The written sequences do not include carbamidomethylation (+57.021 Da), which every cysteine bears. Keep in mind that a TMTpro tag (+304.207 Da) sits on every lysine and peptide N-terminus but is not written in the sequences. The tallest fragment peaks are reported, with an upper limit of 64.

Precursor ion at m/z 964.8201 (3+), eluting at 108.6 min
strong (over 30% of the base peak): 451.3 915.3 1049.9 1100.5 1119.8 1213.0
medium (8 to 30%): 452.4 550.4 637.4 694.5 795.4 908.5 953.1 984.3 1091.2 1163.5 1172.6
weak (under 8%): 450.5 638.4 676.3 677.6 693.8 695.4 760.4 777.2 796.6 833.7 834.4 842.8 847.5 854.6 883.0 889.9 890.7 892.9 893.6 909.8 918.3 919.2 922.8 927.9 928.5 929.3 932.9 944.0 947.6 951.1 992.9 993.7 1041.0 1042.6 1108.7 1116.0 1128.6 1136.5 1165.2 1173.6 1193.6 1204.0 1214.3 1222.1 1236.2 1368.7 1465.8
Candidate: YLDGM[Oxidation]DSDFTSMTSLLTGSVK, probability 0.55; alternatively YLDGMDSDFTSM[Oxidation]TSLLTGSVK, probability 0.35
Taxon: Homo sapiens
Neutral mass: 2891.438 Da
Interpreted peaks for the leading candidate:
* 1213.0 = y20^2
* 1119.8 = b18-H2O^2
* 1100.5 = b17^2
* 451.3 = y1
* 1049.9 = b16^2
* 984.3 = b15-H2O^2 or b15-NH3^2
* 694.5 = y4
* 1163.5 = b19-H2O^2 or b19-NH3^2
* 795.4 = y5
* 637.4 = y3
* 550.4 = y2
* 452.4 = y1 13C
* 1091.2 = b17-H2O^2
* 908.5 = y6
* 890.7 = y6-H2O
* 695.4 = y4 13C
* 892.9 = b13^2
* 796.6 = y5 13C
* 1108.7 = y8
* 1128.6 = b18^2
* 638.4 = y3 13C
* 1465.8 = b10
* 992.9 = b15^2

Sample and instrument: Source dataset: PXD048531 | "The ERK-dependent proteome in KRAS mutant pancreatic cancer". Source organism: Homo sapiens. Experimental condition: material: cultured cells; health: pancreatic ductal adenocarcinoma (KRAS mutant); extract: total peptides (global proteome); multiplexed conditions: SCH772984 1 uM vs vehicle (DMSO), 1 h and 24 h; fraction: 15. Enzyme: trypsin. Instrument: Orbitrap Fusion Lumos; fragmentation: CID. Fragment masses are of low resolution, good to about 0.5 m/z.